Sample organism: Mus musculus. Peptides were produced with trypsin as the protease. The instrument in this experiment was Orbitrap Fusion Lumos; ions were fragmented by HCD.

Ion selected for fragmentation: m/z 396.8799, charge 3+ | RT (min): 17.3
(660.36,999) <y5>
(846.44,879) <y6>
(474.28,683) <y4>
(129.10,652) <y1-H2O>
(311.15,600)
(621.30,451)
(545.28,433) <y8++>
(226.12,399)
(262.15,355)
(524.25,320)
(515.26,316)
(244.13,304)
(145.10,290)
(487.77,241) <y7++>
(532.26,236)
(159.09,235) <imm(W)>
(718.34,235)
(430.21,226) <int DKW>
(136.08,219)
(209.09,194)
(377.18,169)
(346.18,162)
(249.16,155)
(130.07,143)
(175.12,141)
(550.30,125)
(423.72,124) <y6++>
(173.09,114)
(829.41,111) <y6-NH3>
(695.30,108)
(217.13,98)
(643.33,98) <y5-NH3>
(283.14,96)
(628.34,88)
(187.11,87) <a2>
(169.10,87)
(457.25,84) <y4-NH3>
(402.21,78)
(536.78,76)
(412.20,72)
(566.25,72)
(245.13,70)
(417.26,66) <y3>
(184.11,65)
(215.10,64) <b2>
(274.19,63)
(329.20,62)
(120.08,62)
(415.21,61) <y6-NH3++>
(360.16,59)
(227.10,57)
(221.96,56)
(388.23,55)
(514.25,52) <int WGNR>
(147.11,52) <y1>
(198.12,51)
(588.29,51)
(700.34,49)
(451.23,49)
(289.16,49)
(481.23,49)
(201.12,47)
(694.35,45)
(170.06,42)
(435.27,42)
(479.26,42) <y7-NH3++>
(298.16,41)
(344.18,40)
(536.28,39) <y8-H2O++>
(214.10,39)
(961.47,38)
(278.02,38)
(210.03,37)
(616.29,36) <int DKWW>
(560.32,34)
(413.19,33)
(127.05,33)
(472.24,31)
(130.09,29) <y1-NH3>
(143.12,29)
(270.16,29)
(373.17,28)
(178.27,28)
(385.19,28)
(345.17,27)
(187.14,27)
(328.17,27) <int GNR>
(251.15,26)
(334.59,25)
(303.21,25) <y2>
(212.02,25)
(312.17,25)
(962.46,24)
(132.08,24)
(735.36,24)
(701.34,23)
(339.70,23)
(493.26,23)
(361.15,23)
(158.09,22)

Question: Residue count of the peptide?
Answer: A total of 9 residues.

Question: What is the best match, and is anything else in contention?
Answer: VDKWWGNRK (confident, 99%)

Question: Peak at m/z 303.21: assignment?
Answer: That peak, m/z 303.21, is y2: the last 2 residues (RK), charge 1+.

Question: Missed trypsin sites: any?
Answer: 2; cleavage was missed after K3 and R8.

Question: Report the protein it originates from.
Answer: Large ribosomal subunit protein uL6 (Rpl9, P51410), residues 57 to 65; number of other genes with the same peptide: 1.